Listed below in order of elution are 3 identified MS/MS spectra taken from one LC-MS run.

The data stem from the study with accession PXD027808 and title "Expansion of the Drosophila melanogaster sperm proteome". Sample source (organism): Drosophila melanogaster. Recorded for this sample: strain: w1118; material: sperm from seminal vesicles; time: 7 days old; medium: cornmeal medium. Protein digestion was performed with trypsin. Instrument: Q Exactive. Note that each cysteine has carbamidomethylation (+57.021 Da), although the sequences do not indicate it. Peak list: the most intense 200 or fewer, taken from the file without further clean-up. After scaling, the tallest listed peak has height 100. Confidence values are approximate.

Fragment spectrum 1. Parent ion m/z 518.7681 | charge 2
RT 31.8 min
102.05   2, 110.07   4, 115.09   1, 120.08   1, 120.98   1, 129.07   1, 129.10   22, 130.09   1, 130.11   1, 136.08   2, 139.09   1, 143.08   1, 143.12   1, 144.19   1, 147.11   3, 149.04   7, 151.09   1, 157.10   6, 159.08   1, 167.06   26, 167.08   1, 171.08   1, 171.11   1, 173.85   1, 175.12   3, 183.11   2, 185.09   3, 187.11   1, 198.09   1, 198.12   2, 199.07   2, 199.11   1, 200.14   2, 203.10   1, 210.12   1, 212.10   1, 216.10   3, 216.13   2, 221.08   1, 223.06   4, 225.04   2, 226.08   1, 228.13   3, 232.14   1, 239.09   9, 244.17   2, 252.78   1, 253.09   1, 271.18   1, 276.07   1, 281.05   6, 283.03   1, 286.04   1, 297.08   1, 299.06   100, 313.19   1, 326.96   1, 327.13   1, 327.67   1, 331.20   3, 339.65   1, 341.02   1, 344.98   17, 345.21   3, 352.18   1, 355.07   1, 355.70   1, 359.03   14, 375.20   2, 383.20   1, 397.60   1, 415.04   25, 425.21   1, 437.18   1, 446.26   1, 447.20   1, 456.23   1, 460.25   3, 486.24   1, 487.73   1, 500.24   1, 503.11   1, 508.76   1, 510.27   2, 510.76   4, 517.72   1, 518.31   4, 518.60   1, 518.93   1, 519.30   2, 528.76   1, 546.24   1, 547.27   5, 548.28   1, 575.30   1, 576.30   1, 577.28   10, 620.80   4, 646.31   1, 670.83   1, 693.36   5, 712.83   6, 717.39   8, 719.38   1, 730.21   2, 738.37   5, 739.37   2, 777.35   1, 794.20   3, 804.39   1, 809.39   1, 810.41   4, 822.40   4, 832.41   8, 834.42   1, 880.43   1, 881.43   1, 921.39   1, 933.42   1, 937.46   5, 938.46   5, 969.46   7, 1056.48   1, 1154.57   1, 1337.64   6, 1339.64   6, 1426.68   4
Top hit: VGAAYETPTK
Probability correct: 0.90
Modified residues: none
Chemical formula: C46H73N11O16
Precursor error: -2.0 ppm
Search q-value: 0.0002
Peaks accounted for: 102.05 (E immonium) | 129.10 (a2) | 130.09 (y1-NH3) | 130.11 (a2 M+1) | 136.08 (Y immonium) | 139.09 (b2-H2O) | 147.11 (y1) | 157.10 (b2) | 200.14 (a3) | 210.12 (b3-H2O) | 228.13 (b3) | 345.21 (y3) | 446.26 (y4) | 575.30 (y5) | 738.37 (y6) | 739.37 (y6 M+1) | 809.39 (y7) | 937.46 (y9) | 938.46 (y9 M+1)
Probably co-isolated: KSPSPSHDGISPSTR [z=3] - 175.12 (y1) | 216.13 (b2) | 313.19 (b3) | 460.25 (y4) | 717.39 (y7) | 832.41 (y8) | 1337.64 (y13)

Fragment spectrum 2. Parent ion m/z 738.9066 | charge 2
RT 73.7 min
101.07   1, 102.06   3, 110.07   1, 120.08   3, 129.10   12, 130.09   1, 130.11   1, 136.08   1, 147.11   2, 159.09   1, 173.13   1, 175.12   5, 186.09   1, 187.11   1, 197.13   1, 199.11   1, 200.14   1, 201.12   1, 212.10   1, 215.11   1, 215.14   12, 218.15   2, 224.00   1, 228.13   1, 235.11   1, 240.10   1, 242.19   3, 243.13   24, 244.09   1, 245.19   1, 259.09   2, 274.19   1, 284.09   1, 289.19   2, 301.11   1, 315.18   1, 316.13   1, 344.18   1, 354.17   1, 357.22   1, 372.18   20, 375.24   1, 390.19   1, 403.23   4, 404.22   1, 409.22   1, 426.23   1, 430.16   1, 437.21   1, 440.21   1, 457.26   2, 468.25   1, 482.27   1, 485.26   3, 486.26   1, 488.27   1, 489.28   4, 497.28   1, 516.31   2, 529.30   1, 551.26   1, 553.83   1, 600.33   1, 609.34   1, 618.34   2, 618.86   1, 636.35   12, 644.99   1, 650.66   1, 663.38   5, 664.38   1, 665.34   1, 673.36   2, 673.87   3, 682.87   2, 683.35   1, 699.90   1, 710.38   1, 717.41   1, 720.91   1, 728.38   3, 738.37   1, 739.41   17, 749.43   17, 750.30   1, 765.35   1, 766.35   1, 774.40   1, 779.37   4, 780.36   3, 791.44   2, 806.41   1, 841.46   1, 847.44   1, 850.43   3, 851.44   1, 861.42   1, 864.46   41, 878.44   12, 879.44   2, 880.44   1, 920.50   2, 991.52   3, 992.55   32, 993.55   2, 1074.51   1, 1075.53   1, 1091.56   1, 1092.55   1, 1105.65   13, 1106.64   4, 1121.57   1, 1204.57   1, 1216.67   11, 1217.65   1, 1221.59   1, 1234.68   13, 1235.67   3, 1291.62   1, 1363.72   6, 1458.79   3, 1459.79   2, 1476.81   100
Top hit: LEELKDLFNTVR
Probability correct: 0.99
Modified residues: none
Chemical formula: C66H109N17O21
Precursor error: +0.2 ppm
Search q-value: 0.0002
Peaks accounted for: 102.06 (E immonium) | 120.08 (F immonium) | 173.13 (int(TV-CO)) | 175.12 (y1) | 201.12 (int(TV)) | 215.14 (a2) | 242.19 (int(LK)) | 243.13 (b2) | 259.09 (int(EE)) | 274.19 (y2) | 344.18 (a3) | 354.17 (b3-H2O) | 372.18 (b3) | 375.24 (y3) | 457.26 (a4) | 485.26 (b4) | 486.26 (int(ELKD)) | 488.27 (y8-NH3(2+)) | 489.28 (y4) | 636.35 (y5) | 673.36 (y11-H2O(2+)) | 710.38 (b6-H2O) | 728.38 (b6) | 749.43 (y6) | 841.46 (b7) | 847.44 (y7-NH3) | 864.46 (y7) | 992.55 (y8) | 993.55 (y8 M+1) | 1105.65 (y9) | 1216.67 (y10-H2O) | 1217.65 (y10-NH3) | 1234.68 (y10) | 1235.67 (y10 M+1) | 1363.72 (y11) | 1476.81 (p)
Probably co-isolated: LGEHNIDVLEGNEQFINAAK [z=3] - 147.11 (y1) | 218.15 (y2) | 289.19 (y3) | 403.23 (y4) | 437.21 (b4) | 516.31 (y5) | 551.26 (b5) | 663.38 (y6) | 779.37 (b7) | 791.44 (y7) | 878.44 (b8) | 991.52 (b9) | 1291.62 (b12)

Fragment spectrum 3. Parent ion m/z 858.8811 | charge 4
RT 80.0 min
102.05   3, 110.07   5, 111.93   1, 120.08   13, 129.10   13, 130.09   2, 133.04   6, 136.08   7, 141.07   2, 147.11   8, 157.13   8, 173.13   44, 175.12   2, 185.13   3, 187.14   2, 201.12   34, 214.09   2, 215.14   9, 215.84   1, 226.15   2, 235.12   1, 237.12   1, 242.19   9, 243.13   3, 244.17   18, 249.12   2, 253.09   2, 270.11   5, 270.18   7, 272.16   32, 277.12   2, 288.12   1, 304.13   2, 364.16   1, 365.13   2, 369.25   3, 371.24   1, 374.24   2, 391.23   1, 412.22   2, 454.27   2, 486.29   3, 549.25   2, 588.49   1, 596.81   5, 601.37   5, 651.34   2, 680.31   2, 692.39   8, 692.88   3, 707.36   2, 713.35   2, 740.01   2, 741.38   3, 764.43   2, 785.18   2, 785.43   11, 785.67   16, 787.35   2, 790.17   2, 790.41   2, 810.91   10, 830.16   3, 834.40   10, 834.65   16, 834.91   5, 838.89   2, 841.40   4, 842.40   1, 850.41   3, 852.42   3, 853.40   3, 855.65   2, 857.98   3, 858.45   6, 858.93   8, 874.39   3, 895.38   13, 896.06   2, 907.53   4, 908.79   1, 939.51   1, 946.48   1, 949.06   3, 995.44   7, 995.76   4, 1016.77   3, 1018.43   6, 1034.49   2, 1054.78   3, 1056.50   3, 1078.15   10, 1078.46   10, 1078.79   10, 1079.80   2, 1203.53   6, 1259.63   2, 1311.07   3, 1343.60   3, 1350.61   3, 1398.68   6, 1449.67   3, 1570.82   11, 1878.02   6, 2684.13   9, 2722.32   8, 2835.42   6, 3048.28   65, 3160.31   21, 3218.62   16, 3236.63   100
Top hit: SLAIGFCPSHDGGYFM[+15.9949]YDCQEKDHPLFPK
Probability correct: 0.90
Modified residues: oxidation on M16
Chemical formula: C154H218N38O46S3
Precursor error: -2.8 ppm
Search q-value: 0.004
Peaks accounted for: 102.05 (E immonium) | 110.07 (H immonium) | 120.08 (F immonium) | 129.10 (y1-H2O) | 130.09 (y1-NH3) | 133.04 (C(cam) immonium) | 136.08 (Y immonium) | 147.11 (y1) | 173.13 (a2) | 201.12 (b2) | 226.15 (y2-H2O) | 244.17 (y2) | 272.16 (b3) | 365.13 (int(GFC)) | 391.23 (y3) | 601.37 (y5) | 838.89 (y13(2+)) | 895.38 (y22(3+)) | 1016.77 (y25(3+)) | 1078.15 (y27(3+)) | 1398.68 (y11) | 2684.13 (y22) | 3048.28 (y25)